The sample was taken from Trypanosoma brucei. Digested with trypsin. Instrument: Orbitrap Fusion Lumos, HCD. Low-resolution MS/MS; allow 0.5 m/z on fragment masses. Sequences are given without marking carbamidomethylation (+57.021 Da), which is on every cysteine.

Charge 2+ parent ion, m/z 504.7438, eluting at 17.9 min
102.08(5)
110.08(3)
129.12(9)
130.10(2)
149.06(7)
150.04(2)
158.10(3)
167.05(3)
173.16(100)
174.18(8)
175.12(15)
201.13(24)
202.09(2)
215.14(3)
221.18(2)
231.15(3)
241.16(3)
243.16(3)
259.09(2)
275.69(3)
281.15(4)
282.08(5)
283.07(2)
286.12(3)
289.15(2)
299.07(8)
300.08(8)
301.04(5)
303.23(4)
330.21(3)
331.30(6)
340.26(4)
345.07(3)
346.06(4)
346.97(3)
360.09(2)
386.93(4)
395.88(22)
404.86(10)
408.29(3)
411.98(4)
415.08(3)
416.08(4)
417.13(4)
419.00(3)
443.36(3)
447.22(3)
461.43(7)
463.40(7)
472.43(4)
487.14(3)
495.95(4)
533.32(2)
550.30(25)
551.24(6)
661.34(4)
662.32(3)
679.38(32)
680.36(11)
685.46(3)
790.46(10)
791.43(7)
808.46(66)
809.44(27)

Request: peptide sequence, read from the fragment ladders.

Precursor neutral mass is 1007.473 Da (m/z 504.7438, charge state 2+).

Stepping through the y ions from the C-terminus, beginning from water plus a proton (19.018):
y1 175.12: +156.10 = R
y2 303.23: +128.11 = K/Q
y3 463.40: +160.17 = C(+57.02)
y4 550.30: +86.90 = S
y5 679.38: +129.08 = E
y6 808.46: +129.08 = E
From the last y ion to the whole peptide (MH+): 200.02 = a gap that could be A + E, or L/I + S, or T + V

Stepping through the b ions from the N-terminus, beginning from a proton (1.007):
b2 201.13: +200.12 = a gap that could be A + E, or L/I + S, or T + V
b3 330.21: +129.08 = E

These singly charged ions give only part of the sequence: [200.12 Da]EESC(K/Q)R.

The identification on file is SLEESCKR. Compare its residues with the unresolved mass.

Gap 200.12 -> SL (200.116)
The peptide's calculated mass is 1007.471 Da.

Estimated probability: 0.99
Interpreted peaks:
m/z 158.10: y1-NH3
m/z 173.16: a2
m/z 175.12: y1
m/z 201.13: b2
m/z 303.23: y2
m/z 330.21: b3
m/z 395.88: y6-H2O^2+
m/z 404.86: y6^2+
m/z 463.40: y3
m/z 533.32: y4-NH3
m/z 550.30: y4
m/z 551.24: y4 iso1
m/z 661.34: y5-H2O
m/z 679.38: y5
m/z 680.36: y5 iso1
m/z 790.46: y6-H2O
m/z 808.46: y6
m/z 809.44: y6 iso1